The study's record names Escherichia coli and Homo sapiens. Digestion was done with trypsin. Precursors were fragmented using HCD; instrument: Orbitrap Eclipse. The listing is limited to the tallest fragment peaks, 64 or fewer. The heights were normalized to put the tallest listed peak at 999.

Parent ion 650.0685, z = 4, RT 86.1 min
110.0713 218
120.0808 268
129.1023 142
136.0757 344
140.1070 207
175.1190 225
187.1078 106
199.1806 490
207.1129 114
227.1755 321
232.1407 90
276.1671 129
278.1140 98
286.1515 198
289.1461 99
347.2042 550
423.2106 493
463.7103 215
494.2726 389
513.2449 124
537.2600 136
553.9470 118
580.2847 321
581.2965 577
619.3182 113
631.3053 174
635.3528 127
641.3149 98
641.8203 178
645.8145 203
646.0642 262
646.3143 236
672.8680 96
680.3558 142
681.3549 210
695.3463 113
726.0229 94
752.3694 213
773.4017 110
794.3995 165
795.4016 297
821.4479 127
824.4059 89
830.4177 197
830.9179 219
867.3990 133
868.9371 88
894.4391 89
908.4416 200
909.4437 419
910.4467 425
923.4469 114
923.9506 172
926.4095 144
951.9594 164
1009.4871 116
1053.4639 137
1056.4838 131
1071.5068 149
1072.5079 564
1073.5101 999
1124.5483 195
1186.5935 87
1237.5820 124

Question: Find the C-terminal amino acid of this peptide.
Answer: Arginine, written R.

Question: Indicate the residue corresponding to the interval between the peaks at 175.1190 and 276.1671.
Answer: Peak-to-peak difference 101.0481; matches threonine (T), residue mass 101.0477.

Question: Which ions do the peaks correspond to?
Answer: y1 +R at 175.1190, y2 +T at 276.1671, y3 +A at 347.2042, y4 +F at 494.2726, y6 +NS at 695.3463, y7 +G at 752.3694, y11 at 1237.5820, b2 +ER at 286.1515, b3 +H at 423.2106, b5 2+ +PG at 289.1461, b8 +SFD at 926.4095, b8 2+ at 463.7103, b9 2+ +V at 513.2449, b10 +V at 1124.5483, b11 2+ +H at 631.3053, b13 2+ +VK[Carbamidomethyl] at 773.4017, b14 2+ +D at 830.9179, b16 2+ +AN at 923.4469, b17 2+ +G at 951.9594, precursor-NH3 4+ at 645.8145, Imm-H at 110.0713, Imm-F at 120.0808, precursor-NH3 4+ iso1 at 646.0642, precursor-NH3 4+ iso2 at 646.3143, b16 2+ iso1 at 923.9506

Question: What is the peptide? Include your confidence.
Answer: ERHPGSFDVVHVK[Carbamidomethyl]DANGNSFATR - probable

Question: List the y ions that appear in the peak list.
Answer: y1, y2, y3, y4, y6, y7 and y11.

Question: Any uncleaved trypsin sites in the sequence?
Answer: Uncut after R2; total 1.

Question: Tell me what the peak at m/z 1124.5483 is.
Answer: The peak at m/z 1124.5483 is the ion b10, which here means the first 10 residues (ERHPGSFDVV), charge 1+.

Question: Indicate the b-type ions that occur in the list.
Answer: b2, b3, b5, b8, b9, b10, b11, b13, b14, b16 and b17.